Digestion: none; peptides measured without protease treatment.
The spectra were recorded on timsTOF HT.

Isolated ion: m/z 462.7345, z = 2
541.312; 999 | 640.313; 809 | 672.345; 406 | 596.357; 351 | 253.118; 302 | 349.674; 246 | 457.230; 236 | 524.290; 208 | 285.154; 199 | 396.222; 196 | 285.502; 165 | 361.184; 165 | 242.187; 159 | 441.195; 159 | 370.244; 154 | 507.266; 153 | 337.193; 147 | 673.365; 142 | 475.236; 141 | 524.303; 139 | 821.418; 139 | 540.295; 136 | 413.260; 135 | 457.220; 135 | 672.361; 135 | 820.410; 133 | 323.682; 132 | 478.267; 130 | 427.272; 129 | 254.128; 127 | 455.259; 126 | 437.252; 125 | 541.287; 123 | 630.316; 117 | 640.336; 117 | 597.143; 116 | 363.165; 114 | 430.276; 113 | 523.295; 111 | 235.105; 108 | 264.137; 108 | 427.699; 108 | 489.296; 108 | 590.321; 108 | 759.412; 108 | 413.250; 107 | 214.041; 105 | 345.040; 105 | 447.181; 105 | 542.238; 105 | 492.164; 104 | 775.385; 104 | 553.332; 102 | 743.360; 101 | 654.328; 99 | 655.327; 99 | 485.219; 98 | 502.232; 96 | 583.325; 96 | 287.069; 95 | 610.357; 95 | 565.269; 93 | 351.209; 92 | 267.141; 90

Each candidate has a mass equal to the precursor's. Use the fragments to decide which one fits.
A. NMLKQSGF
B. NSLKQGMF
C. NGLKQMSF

NGLKQMSF, listed as C.

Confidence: 85%
Interpreted peaks: 235.105 is y2-H2O | 253.118 is y2 | 267.141 is b3-H2O | 285.154 is b3 | 370.244 is internal-LKQ | 396.222 is b4-NH3 | 413.250 is b4 | 523.295 is b5-H2O | 524.290 is b5-NH3 | 541.312 is b5 | 640.313 is y5 | 654.328 is b6-H2O | 655.327 is b6-NH3 | 672.345 is b6